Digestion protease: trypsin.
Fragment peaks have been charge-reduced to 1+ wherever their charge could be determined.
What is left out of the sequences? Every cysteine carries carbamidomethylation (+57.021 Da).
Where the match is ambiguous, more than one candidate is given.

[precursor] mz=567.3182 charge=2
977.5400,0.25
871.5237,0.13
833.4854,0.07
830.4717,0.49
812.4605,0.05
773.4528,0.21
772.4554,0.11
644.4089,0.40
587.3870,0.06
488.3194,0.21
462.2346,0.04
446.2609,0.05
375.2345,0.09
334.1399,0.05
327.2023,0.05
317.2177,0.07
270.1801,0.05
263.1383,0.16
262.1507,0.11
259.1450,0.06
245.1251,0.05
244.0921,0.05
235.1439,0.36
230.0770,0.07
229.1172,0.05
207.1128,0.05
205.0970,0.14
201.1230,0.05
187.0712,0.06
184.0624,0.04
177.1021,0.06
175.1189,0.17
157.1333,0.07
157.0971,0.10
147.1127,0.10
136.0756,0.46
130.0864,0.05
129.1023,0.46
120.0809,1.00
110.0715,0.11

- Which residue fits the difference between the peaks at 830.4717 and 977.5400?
  That is a gap of 147.0683, so it matches phenylalanine (F) (residue mass 147.0684).

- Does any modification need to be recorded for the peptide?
  No, nothing to report.

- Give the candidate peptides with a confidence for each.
  - GVFGEGVLISR (prob. 0.99)

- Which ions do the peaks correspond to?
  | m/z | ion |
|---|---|
| 175.12 | y1 |
| 262.15 | y2 |
| 375.23 | y3 |
| 488.32 | y4 |
| 587.39 | y5 |
| 644.41 | y6 |
| 773.45 | y7 |
| 830.47 | y8 |
| 977.54 | y9 |
| 157.10 | b2 |
| 245.13 | y2-NH3 |
| 812.46 | y8-H2O |
| 129.10 | a2 |
| 177.10 | internal FG-CO |
| 187.07 | internal GE |
| 201.12 | internal IS |
| 205.10 | internal FG |
| 244.09 | internal GEG |
| 270.18 | internal GVL |
| 334.14 | internal FGE |
| 120.08 | imm. F |

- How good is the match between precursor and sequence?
  Using the theoretical m/z of 567.3193, one obtains an error of -1.9 ppm.

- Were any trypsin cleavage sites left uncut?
  The peptide contains none.

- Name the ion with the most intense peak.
  That peak, m/z 120.0809, is imm. F: the immonium ion of phenylalanine.

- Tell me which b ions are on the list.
  b2.